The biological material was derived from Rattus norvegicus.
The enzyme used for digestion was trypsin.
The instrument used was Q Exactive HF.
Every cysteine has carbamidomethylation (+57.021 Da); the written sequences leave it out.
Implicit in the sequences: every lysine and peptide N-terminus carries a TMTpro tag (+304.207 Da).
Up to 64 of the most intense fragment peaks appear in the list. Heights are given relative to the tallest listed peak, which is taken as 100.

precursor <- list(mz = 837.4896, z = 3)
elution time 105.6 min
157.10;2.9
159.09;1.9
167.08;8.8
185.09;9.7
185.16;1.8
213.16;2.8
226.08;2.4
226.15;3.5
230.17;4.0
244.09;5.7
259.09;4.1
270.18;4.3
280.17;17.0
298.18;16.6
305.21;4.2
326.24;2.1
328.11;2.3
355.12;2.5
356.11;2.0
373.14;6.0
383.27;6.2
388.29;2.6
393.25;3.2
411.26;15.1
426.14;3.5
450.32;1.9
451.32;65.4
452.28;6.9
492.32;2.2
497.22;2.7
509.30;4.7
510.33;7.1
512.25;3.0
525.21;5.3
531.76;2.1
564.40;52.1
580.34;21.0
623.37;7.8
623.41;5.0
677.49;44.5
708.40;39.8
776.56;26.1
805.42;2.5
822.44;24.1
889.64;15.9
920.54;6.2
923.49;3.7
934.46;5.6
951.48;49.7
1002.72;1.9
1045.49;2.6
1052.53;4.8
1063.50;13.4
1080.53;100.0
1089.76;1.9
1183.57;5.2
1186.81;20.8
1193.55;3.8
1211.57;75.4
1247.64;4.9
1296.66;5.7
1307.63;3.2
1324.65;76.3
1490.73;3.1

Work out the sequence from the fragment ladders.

The precursor has m/z 837.4896 and charge 3+, which gives a neutral mass of 2509.447 Da.

Starting from water plus a proton (19.018), the y series reads from the C-terminus:
y1 451.32: +432.30 = K(+304.21)
y2 564.40: +113.08 = L/I
y3 677.49: +113.09 = L/I
y4 776.56: +99.07 = V
y5 889.64: +113.08 = L/I
y6 1002.72: +113.08 = L/I
y7 1089.76: +87.04 = S
y8 1186.81: +97.05 = P
The whole peptide (MH+) lies 1323.64 above the last y ion, matching a gap, not read here

b series, reading in from the N-terminus, initial value a proton (1.007):
b1 452.28: +451.27 = F with the terminal +304.21
b2 509.30: +57.02 = G
b3 580.34: +71.04 = A
b4 708.40: +128.06 = Q
b5 822.44: +114.04 = N
b6 951.48: +129.04 = E
b7 1080.53: +129.05 = E
b8 1211.57: +131.04 = M
b9 1324.65: +113.08 = L/I

We match the spectrum to FGAQNEEMLPSILVLLK, calculated mass 2509.448 Da. These steps cannot tell L from I.

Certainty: secure, 99%
Peak labels:
ion	m/z
PS-CO internal	157.10
PS-H2O internal	167.08
PS internal	185.09
LV-CO internal	185.16
LV internal	213.16
NE-H2O internal	226.08
NE internal	244.09
EE internal	259.09
LPS-H2O internal	280.17
LPS internal	298.18
cleaved tag	305.21
ILV internal	326.24
NEE-H2O internal	355.12
NEE internal	373.14
LPSI internal	411.26
y1	451.32
b1	452.28
b2	509.30
PSILV internal	510.33
y2	564.40
b3	580.34
PSILVL internal	623.41
y3	677.49
b4	708.40
y4	776.56
b5-NH3	805.42
b5	822.44
y5	889.64
a6	923.49
b6-NH3	934.46
b6	951.48
y6	1002.72
a7	1052.53
b7-NH3	1063.50
b7	1080.53
y7	1089.76
a8	1183.57
y8	1186.81
b8	1211.57
a9	1296.66
b9-NH3	1307.63
b9	1324.65
b11-H2O	1490.73